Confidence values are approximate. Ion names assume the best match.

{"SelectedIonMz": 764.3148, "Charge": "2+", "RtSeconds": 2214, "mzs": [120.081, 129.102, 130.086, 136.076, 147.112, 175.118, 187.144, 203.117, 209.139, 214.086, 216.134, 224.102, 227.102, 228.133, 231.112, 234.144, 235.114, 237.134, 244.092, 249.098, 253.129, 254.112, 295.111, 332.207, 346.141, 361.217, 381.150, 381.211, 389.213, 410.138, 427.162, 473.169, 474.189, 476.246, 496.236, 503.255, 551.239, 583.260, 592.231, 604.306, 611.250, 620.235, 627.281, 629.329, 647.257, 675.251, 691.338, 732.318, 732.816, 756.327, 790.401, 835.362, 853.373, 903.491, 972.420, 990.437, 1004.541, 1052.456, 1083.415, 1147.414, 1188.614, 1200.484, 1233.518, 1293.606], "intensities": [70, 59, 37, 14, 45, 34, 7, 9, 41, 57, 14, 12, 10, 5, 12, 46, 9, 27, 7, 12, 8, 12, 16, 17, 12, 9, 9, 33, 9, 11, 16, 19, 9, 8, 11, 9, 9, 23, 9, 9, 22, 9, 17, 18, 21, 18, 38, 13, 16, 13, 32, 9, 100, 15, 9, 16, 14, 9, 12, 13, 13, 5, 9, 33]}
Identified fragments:
* 853.373 = y(7)
* 120.081 = F immonium
* 129.102 = y(1)-H2O
* 234.144 = y(2)
* 147.112 = y(1)
* 130.086 = y(1)-NH3
* 381.211 = y(3)
* 647.257 = a(5)
* 473.169 = internal PEMD
* 675.251 = b(5)
* 627.281 = y(5)
* 295.111 = b(2)
* 990.437 = y(8)
* 732.816 = prec-CH4SO++ isotope
* 216.134 = y(2)-H2O
* 732.318 = prec-CH4SO++
* 756.327 = y(6)
* 1147.414 = b(9)
* 346.141 = b(3)-CH4SO
* 1083.415 = b(9)-CH4SO
* 231.112 = b(2)-CH4SO
* 410.138 = b(3)
* 496.236 = y(4)
* 620.235 = internal PEMDF
* 1233.518 = y(10)
* 381.150 = internal DQH
* 972.420 = y(8)-H2O
* 551.239 = y(9)-NH3++
* 835.362 = y(7)-H2O
Putative IDs:
1. FM[+15.9949]DQHPEMDFSK (confidence 0.99)
Modified residues: oxidation on M2 | Elemental formula: C66H94N16O22S2 | Bonds covered: 10 of 11 | Source protein: Nuclear migration protein nudC (Nudc, O35685) | Location: 317-328 | Protein's organism: Mus musculus | Precursor neutral mass: 1526.615 Da | Residues whose order the peaks leave open: F1-M2

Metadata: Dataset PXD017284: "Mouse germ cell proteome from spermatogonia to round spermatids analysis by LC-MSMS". The sample originates from Mus musculus. The sample: material: male germ cells; time: round spermatids; fraction: fraction 1. Protein digestion was performed with trypsin. Instrument: Q Exactive HF; fragmentation: HCD.